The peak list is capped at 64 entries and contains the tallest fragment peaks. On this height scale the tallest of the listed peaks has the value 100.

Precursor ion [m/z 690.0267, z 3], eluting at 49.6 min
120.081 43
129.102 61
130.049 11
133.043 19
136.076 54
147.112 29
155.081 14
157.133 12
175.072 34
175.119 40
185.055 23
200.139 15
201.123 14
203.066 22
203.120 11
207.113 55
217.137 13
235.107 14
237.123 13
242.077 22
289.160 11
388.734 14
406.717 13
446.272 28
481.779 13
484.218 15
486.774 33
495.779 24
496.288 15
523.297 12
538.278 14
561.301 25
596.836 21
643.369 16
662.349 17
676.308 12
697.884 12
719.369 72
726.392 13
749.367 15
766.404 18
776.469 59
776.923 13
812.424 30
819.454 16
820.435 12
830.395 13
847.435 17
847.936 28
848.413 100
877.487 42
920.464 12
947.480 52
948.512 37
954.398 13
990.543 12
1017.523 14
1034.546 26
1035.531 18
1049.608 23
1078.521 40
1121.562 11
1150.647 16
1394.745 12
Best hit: SFFRPNKLMVEGTDATVR
Match probability: 99%
Modifications: none
Elemental formula: C91H146N26O27S
Monoisotopic mass: 2067.0571 Da
Bond coverage: 11 of 17
Measured neutral mass: 2067.058 Da
Marked peaks: 120.081 [immonium F]; 175.119 [y1]; 207.113 [a2]; 235.107 [b2]; 446.272 [y4]; 486.774 [b8-H2O++]; 495.779 [b8++]; 538.278 [b4]; 561.301 [y5]; 662.349 [y6]; 719.369 [y7]; 749.367 [b6]; 830.395 [y8-H2O]; 848.413 [y8]; 947.480 [y9]; 990.543 [b8]; 1078.521 [y10]

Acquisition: The material is from Dicentrarchus labrax. Peptides were generated by digestion with trypsin. Instrument: Orbitrap Exploris 480.